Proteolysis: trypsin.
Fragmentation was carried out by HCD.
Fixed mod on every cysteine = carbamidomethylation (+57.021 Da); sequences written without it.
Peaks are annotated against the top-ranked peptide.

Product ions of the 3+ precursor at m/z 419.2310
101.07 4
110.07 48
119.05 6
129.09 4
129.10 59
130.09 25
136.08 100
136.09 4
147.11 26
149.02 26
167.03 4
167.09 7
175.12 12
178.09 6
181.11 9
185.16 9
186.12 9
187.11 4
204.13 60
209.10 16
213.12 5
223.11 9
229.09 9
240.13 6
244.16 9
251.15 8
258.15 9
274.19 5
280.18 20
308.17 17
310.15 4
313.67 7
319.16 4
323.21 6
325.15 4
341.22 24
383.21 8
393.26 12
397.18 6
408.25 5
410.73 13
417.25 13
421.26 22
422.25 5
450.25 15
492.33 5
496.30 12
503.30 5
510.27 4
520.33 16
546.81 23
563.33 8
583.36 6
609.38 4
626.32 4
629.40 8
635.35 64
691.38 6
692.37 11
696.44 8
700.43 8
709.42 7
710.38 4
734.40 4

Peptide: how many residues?
11 residues long.

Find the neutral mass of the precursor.
A neutral mass of 1254.671 Da follows from (m/z − 1.00728) × 3.

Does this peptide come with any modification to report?
No reportable modification.

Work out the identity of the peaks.
m/z 147.11: y_1 +K
m/z 244.16: y_2 +P
m/z 341.22: y_3 +P
m/z 583.36: y_5 +NK
m/z 696.44: y_6 +L
m/z 417.25: y_7 2+ +H
m/z 503.30: y_9 2+ +TA
m/z 546.81: y_10 2+ +S
m/z 129.10: y_1-H2O
m/z 130.09: y_1-NH3
m/z 323.21: y_3-H2O
m/z 223.11: a_2
m/z 310.15: int(TAH)
m/z 397.18: int(STAH)
m/z 110.07: Imm-H
m/z 136.08: Imm-Y

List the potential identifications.
YSTAHLNKPPK (very high)